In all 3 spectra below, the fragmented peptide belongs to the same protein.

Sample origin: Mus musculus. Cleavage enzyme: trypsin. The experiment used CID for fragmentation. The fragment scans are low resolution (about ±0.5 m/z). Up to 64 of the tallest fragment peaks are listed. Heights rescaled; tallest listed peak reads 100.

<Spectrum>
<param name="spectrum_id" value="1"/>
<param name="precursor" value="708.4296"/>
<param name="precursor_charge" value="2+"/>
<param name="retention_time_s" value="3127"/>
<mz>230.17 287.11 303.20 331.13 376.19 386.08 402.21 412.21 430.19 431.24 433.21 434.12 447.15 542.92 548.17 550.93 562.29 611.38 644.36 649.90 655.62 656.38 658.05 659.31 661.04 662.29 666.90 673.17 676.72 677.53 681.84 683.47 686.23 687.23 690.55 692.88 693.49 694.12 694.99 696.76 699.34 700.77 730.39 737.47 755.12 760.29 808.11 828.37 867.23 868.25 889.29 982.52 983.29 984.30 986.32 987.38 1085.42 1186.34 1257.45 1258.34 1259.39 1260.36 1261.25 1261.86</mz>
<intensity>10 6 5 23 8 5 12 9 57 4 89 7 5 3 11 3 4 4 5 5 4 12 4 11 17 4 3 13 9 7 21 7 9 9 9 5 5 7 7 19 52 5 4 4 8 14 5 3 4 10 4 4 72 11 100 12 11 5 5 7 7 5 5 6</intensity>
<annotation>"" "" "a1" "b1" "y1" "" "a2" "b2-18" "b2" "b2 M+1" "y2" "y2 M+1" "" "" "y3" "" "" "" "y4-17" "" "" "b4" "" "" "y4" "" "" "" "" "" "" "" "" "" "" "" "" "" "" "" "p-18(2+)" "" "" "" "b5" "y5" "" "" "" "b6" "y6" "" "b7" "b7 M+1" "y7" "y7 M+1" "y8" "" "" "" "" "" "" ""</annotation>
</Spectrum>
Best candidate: [TMT6plex]-TVPEVIDGK[TMT6plex] 99%

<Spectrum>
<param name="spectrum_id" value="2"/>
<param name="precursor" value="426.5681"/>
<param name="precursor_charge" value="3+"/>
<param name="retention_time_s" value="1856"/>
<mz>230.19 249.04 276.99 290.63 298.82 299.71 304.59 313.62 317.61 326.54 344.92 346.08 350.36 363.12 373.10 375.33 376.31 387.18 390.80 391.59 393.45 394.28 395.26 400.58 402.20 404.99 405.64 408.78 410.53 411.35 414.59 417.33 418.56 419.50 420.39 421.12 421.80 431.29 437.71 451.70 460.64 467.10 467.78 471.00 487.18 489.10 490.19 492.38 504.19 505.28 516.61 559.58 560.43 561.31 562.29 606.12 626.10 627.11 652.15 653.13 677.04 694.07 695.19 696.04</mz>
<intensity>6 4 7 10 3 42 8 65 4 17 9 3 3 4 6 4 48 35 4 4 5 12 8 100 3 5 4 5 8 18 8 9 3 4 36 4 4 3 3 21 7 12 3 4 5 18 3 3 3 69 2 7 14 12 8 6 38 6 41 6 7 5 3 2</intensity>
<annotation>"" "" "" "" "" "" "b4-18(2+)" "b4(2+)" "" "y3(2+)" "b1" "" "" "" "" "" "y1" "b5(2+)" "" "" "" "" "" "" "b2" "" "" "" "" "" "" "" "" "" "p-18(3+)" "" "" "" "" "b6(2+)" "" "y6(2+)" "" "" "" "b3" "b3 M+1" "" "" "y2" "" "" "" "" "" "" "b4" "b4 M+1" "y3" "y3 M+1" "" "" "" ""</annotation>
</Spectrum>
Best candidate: [TMT6plex]-DGSHFEK[TMT6plex] 99%

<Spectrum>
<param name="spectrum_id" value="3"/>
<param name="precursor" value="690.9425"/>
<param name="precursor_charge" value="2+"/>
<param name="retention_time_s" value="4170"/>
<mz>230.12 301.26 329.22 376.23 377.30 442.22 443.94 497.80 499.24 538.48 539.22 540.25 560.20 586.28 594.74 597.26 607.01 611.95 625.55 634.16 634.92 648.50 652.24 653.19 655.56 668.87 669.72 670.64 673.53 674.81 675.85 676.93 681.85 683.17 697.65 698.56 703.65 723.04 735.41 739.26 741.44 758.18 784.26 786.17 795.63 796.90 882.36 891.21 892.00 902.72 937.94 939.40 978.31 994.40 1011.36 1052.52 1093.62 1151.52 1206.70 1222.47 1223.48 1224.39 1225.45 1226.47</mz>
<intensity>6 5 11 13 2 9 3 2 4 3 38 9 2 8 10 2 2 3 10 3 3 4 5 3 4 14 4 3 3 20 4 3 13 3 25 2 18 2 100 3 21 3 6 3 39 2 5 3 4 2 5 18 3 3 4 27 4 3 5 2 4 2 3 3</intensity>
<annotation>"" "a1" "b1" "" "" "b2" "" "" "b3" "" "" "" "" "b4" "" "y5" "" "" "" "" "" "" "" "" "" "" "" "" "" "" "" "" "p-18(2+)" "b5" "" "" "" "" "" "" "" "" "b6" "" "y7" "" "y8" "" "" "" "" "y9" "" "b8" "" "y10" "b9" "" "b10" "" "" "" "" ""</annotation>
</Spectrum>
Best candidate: [TMT6plex]-VLGSPTPLVLR 99%

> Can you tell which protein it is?
Contactin-3 (Cntn3, Q07409).

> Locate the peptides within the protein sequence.
VLGSPTPLVLR (207-217), DGSHFEK (547-553), TVPEVIDGK (648-656).

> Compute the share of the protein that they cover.
27 of 1028 residues, which is 3%.